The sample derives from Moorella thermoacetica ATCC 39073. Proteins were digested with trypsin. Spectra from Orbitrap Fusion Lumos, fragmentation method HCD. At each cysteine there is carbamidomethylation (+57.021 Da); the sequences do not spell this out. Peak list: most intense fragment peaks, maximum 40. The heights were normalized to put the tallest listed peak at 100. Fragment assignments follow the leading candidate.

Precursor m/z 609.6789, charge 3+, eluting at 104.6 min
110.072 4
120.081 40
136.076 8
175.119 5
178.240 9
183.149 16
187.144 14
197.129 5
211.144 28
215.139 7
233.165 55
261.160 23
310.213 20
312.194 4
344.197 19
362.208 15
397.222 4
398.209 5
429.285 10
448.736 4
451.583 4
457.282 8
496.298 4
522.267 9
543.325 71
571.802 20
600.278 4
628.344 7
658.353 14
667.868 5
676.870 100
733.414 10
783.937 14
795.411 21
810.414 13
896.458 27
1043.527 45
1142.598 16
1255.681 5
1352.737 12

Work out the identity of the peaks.
676.870 [y12 2+], 543.325 [y5], 233.165 [a2], 1043.527 [y9], 120.081 [F immonium], 211.144 [internal LP], 896.458 [y8], 261.160 [b2], 795.411 [y7], 571.802 [y10 2+], 310.213 [internal PLV], 344.197 [b3-H2O], 1142.598 [y10], 183.149 [internal LP-CO], 362.208 [b3], 187.144 [internal LT-CO], 783.937 [y14 2+], 658.353 [y6], 1352.737 [y12], 733.414 [y13 2+], 522.267 [y9 2+], 457.282 [b4-H2O], 215.139 [internal LT], 628.344 [y11 2+], 175.119 [y1], 667.868 [y12-H2O 2+], 398.209 [y7 2+], 1255.681 [y11], 197.129 [internal LT-H2O], 110.072 [H immonium], 448.736 [y8 2+], 312.194 [internal TLP]

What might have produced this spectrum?
FLTLPLVFTHDPLTGR, secure, 99%

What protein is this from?
3-octaprenyl-4hydroxybenzoate decarboxylase (Moth_0095, Q2RMA5), residues 151 to 166 (not unique: other genes encoding it, 1).

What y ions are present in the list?
y1, y5, y6, y7, y8, y9, y10, y11, y12, y13 and y14.